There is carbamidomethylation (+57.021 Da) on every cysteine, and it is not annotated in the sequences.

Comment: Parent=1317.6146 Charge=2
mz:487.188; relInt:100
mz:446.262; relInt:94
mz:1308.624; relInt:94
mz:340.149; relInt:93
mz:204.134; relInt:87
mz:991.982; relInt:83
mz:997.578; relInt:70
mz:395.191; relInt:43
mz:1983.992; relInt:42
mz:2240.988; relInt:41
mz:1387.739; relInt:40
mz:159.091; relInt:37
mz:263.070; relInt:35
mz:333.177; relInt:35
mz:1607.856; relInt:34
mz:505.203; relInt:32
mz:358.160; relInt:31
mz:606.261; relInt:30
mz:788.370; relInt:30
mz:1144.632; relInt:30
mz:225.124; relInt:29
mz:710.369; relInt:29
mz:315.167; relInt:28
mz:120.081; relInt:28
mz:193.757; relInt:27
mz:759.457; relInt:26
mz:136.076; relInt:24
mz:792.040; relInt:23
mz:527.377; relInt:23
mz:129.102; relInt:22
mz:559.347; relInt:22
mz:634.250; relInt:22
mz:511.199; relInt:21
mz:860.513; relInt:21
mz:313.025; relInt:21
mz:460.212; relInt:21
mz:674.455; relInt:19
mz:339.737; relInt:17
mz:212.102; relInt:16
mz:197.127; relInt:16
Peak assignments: 204.134 is y2, 333.177 is y3, 446.262 is y4, 559.347 is y5, 759.457 is y7, 860.513 is y8, 997.578 is y9, 1144.632 is y10, 1387.739 is y12, 991.982 is y17^2+, 358.160 is b3, 505.203 is b4, 129.102 is y1-18, 315.167 is y3-18, 225.124 is b2-18, 340.149 is b3-18, 487.188 is b4-18, 634.250 is b5-18, 1308.624 is precursor-18^2+, 263.070 is internal DM[+15.9949], 120.081 is imm F, 136.076 is imm Y, 159.091 is imm W
Interpretation: ELDM[+15.9949]FPDYGYGWFHTSLILEGK (prob. 99%)
Modified residues: oxidation on M4
Precursor error: -0.1 ppm
Species: Homo sapiens
Precursor neutral mass: 2633.215 Da

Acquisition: The sample was taken from Homo sapiens. The enzyme used for digestion was trypsin. Fragmentation technique: HCD.